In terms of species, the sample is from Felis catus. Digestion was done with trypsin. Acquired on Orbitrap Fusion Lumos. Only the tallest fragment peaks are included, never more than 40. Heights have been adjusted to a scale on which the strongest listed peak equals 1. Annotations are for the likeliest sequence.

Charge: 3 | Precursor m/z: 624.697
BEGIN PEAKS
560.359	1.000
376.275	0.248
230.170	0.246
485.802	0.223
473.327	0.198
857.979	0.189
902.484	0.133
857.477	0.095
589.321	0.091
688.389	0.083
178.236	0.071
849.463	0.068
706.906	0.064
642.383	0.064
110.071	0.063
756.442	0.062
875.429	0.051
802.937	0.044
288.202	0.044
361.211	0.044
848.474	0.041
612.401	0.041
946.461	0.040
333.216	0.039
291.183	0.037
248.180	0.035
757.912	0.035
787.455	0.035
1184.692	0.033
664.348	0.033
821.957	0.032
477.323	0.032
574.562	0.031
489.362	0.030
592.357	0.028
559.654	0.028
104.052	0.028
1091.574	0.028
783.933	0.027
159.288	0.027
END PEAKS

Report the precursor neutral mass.
1871.069 Da, i.e. (m/z − 1.00728) × 3.

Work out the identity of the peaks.
- y1 +K[TMT6plex], 376.28
- y2 +P, 473.33
- y6 2+, 485.80
- y8 +VD, 1184.69
- y9 2+ +V, 642.38
- y10 2+ +E, 706.91
- y11 2+ +V, 756.44
- b1 +[TMT6plex]-M, 361.21
- b3 +VE, 589.32
- b4 +V, 688.39
- b5 +V, 787.46
- b6 +D, 902.48
- y3-NH3, 612.40
- a1, 333.22
- imm. M, 104.05
- cleaved tag, 230.17

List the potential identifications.
[TMT6plex]-MVEVVDNNLRPK[TMT6plex]
How sure: 0.99